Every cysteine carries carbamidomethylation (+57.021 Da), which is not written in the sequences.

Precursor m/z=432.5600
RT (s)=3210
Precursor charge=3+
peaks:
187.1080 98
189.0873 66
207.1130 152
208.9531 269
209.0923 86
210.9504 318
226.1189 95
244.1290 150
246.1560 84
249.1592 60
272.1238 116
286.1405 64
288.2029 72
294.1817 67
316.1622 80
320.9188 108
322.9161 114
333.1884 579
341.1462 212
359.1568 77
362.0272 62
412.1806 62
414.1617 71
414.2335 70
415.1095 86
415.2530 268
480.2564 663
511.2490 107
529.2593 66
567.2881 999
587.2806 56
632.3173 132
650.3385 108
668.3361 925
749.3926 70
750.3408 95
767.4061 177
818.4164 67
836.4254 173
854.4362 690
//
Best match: GIDGVSVTSFSAR 99%
Chemical formula: C55H90N16O20
Mass error: +5.0 ppm
Bond coverage: 8 of 12
Protein match: NIF3-like protein 1 (NIF3L1, Q9GZT8)
Protein positions: 188-200
Protein's organism: Homo sapiens
Precursor neutral mass: 1294.658 Da
Order not fixed by the main ion series: G1-D3, G4-V5, A12-R13
Peak labels: 246.16 -> y2 | 333.19 -> y3 | 480.26 -> y4 | 567.29 -> y5 | 668.34 -> y6 | 767.41 -> y7 | 854.44 -> y8 | 286.14 -> b3 | 529.26 -> b6 | 316.16 -> y3-NH3 | 749.39 -> y7-H2O | 836.43 -> y8-H2O | 511.25 -> b6-H2O | 187.11 -> int VS | 189.09 -> int TS | 226.12 -> int GVS-H2O | 244.13 -> int GVS | 272.12 -> int DGV | 359.16 -> int DGVS

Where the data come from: Species sampled: Homo sapiens. Proteins were cut into peptides with trypsin. The fragmentation method was HCD.